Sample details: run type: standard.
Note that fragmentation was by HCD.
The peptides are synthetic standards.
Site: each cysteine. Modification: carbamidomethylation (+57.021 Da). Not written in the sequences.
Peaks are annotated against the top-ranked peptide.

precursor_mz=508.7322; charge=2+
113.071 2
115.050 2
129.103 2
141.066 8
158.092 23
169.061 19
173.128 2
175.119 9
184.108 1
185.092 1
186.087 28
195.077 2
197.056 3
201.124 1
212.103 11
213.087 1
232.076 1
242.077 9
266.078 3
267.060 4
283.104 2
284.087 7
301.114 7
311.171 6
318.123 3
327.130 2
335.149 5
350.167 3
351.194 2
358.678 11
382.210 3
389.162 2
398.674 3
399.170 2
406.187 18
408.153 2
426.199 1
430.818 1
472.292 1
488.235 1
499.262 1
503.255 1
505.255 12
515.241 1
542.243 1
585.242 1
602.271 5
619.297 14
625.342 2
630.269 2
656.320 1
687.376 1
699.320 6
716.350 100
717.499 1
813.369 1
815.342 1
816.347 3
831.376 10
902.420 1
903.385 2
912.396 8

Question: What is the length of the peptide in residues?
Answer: Its length is 9 residues.

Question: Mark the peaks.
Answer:
| m/z | ion |
|---|---|
| 175.119 | y1+ +R |
| 335.149 | y2+ +C |
| 406.187 | y3+ +A |
| 505.255 | y4+ +V |
| 619.297 | y5+ +N |
| 716.350 | y6+ +P |
| 358.678 | y6++ |
| 831.376 | y7+ +D |
| 902.420 | y8+ +A |
| 186.087 | b2+ +NA |
| 301.114 | b3+ +D |
| 318.123 | y2-NH3+ |
| 389.162 | y3-NH3+ |
| 602.271 | y5-NH3+ |
| 699.320 | y6-NH3+ |
| 350.167 | y6-NH3++ |
| 813.369 | y7-H2O+ |
| 169.061 | b2-NH3+ |
| 283.104 | b3-H2O+ |
| 284.087 | b3-NH3+ |
| 158.092 | a2+ |
| 184.108 | int. PN-CO |
| 185.092 | int. DP-CO |
| 212.103 | int. PN |
| 213.087 | int. DP |
| 232.076 | int. AC |
| 311.171 | int. PNV |
| 327.130 | int. DPN |
| 382.210 | int. PNVA |
| 426.199 | int. DPNV |
| 542.243 | int. PNVAC |

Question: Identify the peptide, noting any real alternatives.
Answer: NADPNVACR (near certain, 99%)

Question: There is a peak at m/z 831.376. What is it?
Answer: m/z: 831.376 | Ion: y7+ | Description: the last 7 residues (DPNVACR), charge 1+